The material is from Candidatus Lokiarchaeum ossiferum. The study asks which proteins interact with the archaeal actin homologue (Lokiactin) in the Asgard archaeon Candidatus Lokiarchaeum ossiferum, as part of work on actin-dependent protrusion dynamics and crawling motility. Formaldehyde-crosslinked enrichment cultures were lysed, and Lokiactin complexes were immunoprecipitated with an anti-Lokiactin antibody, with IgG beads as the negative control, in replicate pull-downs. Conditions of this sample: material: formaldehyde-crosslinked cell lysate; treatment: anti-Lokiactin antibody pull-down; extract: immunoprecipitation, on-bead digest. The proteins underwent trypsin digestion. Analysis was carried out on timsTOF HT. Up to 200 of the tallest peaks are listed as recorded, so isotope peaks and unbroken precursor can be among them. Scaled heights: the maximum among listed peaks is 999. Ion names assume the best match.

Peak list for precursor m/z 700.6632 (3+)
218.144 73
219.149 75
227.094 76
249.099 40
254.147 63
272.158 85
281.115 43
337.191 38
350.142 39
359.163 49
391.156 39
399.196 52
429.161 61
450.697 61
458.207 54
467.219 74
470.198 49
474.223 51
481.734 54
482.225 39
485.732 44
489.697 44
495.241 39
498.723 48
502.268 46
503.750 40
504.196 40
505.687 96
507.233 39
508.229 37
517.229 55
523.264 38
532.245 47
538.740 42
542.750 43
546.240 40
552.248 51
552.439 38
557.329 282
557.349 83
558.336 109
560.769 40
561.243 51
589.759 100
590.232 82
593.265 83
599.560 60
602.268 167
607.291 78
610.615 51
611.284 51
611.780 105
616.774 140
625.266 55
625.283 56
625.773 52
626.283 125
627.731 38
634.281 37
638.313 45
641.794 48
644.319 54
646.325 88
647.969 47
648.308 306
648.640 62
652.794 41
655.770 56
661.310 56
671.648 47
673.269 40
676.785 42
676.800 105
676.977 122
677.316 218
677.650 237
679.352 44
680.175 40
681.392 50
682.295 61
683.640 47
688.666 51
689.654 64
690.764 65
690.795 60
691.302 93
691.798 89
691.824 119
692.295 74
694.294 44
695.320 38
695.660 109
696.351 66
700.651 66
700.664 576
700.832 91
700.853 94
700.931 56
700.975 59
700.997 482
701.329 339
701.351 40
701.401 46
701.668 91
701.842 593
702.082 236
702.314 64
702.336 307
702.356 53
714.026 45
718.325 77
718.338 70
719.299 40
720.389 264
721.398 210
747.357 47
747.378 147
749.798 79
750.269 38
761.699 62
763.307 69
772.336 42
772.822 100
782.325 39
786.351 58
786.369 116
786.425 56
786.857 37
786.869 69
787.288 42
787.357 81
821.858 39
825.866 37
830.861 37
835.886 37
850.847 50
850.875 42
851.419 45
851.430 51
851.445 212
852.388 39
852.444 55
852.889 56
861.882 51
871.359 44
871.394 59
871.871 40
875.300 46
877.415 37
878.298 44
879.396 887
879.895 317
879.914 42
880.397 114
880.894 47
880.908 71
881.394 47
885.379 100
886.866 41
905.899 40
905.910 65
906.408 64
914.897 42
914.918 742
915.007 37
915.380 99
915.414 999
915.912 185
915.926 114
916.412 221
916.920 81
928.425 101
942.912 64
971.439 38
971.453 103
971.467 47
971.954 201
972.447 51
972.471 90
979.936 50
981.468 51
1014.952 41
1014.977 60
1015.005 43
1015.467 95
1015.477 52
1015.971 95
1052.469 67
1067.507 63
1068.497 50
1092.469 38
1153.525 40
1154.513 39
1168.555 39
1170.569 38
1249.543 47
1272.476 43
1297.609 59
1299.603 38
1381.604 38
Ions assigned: 557.329 -> y(5), 720.389 -> y(6) +Y, 851.430 -> y(7) +M, 1067.507 -> y(9) +SE, 1168.555 -> y(10) +T, 1297.609 -> y(11) +E, 786.369 -> y(13)(2+) +HH, 850.875 -> y(14)(2+) +E, 879.396 -> y(15)(2+) +G, 914.918 -> y(16)(2+) +A, 971.453 -> y(17)(2+) +I, 647.969 -> y(17)(3+), 1014.977 -> y(18)(2+) +S, 272.158 -> b(3) +ASI, 517.229 -> b(10)(2+), 1249.543 -> b(12) +SE, 625.283 -> b(12)(2+), 690.795 -> b(13)(2+) +M, 772.336 -> b(14)(2+) +Y, 885.379 -> b(16)(2+) +PE, 481.734 -> y(8)-18(2+), 482.225 -> y(8)-17(2+), 905.910 -> y(16)-18(2+), 254.147 -> b(3)-18, 648.308 -> b(7)-18, 1015.467 -> b(10)-18, 508.229 -> b(10)-18(2+), 700.664 -> prec(3+), 558.336 -> y(5) 13C, 691.302 -> b(13)(2+) 13C, 691.798 -> b(13)(2+) 13C2, 692.295 -> b(13)(2+) 13C3, 721.398 -> y(6) 13C, 786.869 -> y(13)(2+) 13C, 879.895 -> y(15)(2+) 13C, 880.397 -> y(15)(2+) 13C2, 880.894 -> y(15)(2+) 13C3, 906.408 -> y(16)-18(2+) 13C, 915.414 -> y(16)(2+) 13C, 915.912 -> y(16)(2+) 13C2, 916.412 -> y(16)(2+) 13C3, 971.954 -> y(17)(2+) 13C, 1015.477 -> y(18)(2+) 13C, 1015.971 -> y(18)(2+) 13C2
Hits:
  ASIAGEHHETSEMYPEIAK | almost certain
PTMs: none
Precursor mass error: +2.3 ppm
Protein match: Ferritin-like diiron domain-containing protein (NEF87_002171, A0ABY6HTK6)
Species: Candidatus Lokiarchaeum
Neutral mass: 2098.968 Da